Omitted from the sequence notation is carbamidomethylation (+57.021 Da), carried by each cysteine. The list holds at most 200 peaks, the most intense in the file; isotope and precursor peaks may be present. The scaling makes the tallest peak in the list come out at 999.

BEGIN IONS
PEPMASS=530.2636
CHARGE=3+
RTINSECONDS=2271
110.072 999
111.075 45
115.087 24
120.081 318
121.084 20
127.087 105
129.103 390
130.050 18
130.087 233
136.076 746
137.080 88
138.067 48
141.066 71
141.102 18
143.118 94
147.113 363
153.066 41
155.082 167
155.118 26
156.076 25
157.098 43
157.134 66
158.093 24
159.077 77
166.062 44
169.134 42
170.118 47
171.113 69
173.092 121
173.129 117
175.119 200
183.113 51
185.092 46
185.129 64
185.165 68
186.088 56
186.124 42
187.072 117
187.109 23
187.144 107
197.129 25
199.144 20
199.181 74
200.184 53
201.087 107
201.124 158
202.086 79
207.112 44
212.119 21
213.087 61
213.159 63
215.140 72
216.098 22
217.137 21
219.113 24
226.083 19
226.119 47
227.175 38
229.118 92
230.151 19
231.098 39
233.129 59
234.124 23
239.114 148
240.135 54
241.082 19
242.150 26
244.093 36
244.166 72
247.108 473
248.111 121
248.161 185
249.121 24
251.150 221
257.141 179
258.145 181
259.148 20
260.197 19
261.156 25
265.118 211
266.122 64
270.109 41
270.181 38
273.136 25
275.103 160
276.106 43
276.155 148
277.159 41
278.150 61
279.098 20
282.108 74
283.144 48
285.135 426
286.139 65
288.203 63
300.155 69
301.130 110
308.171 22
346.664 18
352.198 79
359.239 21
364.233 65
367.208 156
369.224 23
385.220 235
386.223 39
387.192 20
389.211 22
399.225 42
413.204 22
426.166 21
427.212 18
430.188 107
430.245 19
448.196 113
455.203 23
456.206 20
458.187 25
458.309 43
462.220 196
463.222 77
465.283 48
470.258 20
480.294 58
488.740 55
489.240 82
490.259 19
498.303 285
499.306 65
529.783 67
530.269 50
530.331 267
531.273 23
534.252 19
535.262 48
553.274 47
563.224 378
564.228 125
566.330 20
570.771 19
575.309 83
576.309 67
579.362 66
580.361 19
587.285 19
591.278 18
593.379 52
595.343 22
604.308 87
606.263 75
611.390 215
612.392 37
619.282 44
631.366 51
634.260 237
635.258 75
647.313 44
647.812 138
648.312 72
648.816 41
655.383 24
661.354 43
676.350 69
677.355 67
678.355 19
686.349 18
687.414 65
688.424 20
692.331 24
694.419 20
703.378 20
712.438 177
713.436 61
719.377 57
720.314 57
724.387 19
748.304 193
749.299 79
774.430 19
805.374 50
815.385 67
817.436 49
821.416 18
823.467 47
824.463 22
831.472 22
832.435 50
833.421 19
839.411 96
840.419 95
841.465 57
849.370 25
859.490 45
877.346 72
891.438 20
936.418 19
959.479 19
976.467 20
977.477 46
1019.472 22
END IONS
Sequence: HFYDANETILHTK
Confidence: high, 99%
Modified residues: none
Chemical formula: C72H105N19O22
Calculated mass: 1587.7682 Da
Precursor mass error: +0.5 ppm
Explained intensity: 51%
Backbone bonds with an ion: 11 of 12
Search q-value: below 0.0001
From protein: Aconitate hydratase A (MXAN_1282, Q1DCT4)
Measured neutral mass: 1587.769 Da
Order not fixed by the main ion series: H1-F2
Interpreted peaks:
H immonium	110.072
H immonium isotope	111.075
F immonium	120.081
F immonium isotope	121.084
y1-H2O+	129.103
y1-NH3+	130.087
Y immonium	136.076
Y immonium isotope	137.080
y1+	147.113
internal AN-CO	158.093
internal DA-CO	159.077
internal AN	186.088
internal DA	187.072
internal TI-CO	187.144
internal TI-H2O	197.129
internal IL-CO	199.181
internal ET-H2O	213.087
internal TI	215.140
internal NE-CO	216.098
internal NE-H2O	226.083
internal IL	227.175
y2-H2O+	230.151
internal ET	231.098
internal HT	239.114
internal NE	244.093
y2+	248.161
internal LH	251.150
a2+	257.141
internal YD	279.098
b2+	285.135
b2+ isotope	286.139
internal LHT	352.198
internal ILH	364.233
y3-H2O+	367.208
y3+	385.220
y3+ isotope	386.223
internal FYD	426.166
b3-H2O+	430.188
b3+	448.196
internal TILH	465.283
y4-H2O+	480.294
y4+	498.303
y4+ isotope	499.306
b4+	563.224
b4+ isotope	564.228
y5-H2O+	593.379
a5+	606.263
y5+	611.390
y5+ isotope	612.392
b5+	634.260
b5+ isotope	635.258
y6-H2O+	694.419
y6+	712.438
y6+ isotope	713.436
a6+	720.314
b6+	748.304
y7-H2O+	823.467
y7-H2O+ isotope	824.463
b7+	877.346
Apparently also in the isolation window: EYGPYHYTLGEEK (3+), giving y2+ 276.155, y4+ 462.220, y6+ 676.350, y7+ 839.411, y8+ 976.467

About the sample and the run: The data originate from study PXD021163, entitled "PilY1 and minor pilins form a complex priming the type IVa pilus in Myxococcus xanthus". The sample was taken from Myxococcus xanthus DK 1622. Recorded for this sample: strain: DK1622 derivative. Protease used: trypsin. Mass spectrometer: Q Exactive.